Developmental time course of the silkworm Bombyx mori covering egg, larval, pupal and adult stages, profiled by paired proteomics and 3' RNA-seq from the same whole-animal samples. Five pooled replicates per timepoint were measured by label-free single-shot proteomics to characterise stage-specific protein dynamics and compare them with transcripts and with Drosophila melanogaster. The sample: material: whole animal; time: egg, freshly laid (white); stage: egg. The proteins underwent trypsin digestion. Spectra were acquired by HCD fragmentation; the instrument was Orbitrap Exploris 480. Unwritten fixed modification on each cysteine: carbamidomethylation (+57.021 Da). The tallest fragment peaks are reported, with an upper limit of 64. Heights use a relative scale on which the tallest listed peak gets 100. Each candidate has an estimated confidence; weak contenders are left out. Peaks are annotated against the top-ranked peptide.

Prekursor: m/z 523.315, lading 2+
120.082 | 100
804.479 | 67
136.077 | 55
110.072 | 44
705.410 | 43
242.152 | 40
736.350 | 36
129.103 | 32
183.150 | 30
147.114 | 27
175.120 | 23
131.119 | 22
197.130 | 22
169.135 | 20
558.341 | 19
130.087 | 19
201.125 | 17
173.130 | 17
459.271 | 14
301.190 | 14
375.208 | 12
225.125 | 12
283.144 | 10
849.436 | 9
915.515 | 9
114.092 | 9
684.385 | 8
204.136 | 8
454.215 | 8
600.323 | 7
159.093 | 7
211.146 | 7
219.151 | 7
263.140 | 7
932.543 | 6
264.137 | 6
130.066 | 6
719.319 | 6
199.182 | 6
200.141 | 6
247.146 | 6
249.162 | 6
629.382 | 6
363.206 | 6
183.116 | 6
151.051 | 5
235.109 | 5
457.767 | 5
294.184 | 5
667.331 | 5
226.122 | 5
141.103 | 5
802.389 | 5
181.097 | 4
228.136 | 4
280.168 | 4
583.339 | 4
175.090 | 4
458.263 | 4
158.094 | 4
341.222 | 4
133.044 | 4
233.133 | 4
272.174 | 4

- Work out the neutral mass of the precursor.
  (m/z − 1.00728) × 2 = 1044.615 Da.

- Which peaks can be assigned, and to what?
  175.120: y1
459.271: y4
558.341: y5
705.410: y6
804.479: y7
932.543: y8
242.152: b2
341.222: b3
158.094: y1-NH3
915.515: y8-NH3
458.263: y8-NH3²⁺
225.125: b2-NH3
375.208: int. QVF
120.082: immonium F

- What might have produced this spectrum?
  IQVFVANVR
Assignment confidence: 0.99

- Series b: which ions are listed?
  b2 and b3.

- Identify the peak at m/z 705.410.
  Identity of m/z 705.410: y6 - the last 6 residues (FVANVR), charge 1+.

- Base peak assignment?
  At m/z 120.082 the ion is immonium F, which denotes the immonium ion of phenylalanine.